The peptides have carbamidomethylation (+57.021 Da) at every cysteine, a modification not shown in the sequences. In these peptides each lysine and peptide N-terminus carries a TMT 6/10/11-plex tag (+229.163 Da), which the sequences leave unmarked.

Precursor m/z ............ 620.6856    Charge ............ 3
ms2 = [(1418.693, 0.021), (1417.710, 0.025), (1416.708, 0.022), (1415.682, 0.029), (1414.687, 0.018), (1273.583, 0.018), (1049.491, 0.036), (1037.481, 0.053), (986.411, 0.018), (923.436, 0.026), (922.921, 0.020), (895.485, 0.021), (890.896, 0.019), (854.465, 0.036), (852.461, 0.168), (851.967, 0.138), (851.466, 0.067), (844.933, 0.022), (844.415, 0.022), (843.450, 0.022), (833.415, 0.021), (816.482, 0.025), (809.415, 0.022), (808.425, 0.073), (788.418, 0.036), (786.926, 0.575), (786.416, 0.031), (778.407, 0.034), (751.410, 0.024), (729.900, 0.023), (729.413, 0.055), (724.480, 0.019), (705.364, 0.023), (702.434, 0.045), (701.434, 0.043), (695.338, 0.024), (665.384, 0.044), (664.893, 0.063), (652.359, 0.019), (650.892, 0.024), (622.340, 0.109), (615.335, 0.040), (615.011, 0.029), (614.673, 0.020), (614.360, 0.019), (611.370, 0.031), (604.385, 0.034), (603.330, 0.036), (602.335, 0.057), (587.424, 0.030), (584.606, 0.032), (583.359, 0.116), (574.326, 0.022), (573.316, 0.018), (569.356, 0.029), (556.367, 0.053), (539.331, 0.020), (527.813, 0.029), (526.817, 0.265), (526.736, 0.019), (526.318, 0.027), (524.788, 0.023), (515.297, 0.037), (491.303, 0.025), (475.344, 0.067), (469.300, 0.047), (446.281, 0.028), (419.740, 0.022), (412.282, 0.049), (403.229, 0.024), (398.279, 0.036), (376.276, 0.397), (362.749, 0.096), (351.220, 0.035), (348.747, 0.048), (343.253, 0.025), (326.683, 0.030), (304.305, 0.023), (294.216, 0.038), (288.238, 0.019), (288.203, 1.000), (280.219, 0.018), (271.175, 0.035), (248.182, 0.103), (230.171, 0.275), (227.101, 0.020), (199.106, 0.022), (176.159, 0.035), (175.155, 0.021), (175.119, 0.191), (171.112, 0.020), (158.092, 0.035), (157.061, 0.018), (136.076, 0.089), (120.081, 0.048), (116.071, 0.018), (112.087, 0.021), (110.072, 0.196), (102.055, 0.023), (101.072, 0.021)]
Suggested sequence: KHVNDLYEDLR (0.99)
Formula: C77[13C]8H136N20[15N]2O24
Precursor mass error: +2.3 ppm
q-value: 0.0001
Neutral mass: 1859.035 Da
Stretches of unproven order: none
Annotated peaks: y2+ = 288.203, b9++ = 786.926, cleaved tag = 230.171, b5++ = 526.817, immonium H = 110.072, y1+ = 175.119, b6++ = 583.359, b2++ = 362.749, immonium Y = 136.076, y6+ = 808.425, b7++ = 664.893, b8++ = 729.413, y8+ = 1037.481, b3++ = 412.282, b4++ = 469.300, b1++ = 294.216, y1-NH3+ = 158.092, y2-NH3+ = 271.175, b9-NH3++ = 778.407, b1+ = 587.424, parent-NH3+++ = 615.011, y7+ = 923.436, y5+ = 695.338, y3+ = 403.229, immonium E = 102.055, immonium R-NH3 = 112.087, parent-H2O+++ = 614.673, b2+ = 724.480

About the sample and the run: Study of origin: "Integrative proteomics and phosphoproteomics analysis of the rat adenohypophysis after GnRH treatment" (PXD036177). Species: Rattus norvegicus. Experimental condition: material: adenohypophysis; multiplexed conditions: negative control and GnRH (gonadorelin) treated. The peptides result from digestion with trypsin. These are HCD spectra acquired on Q Exactive HF.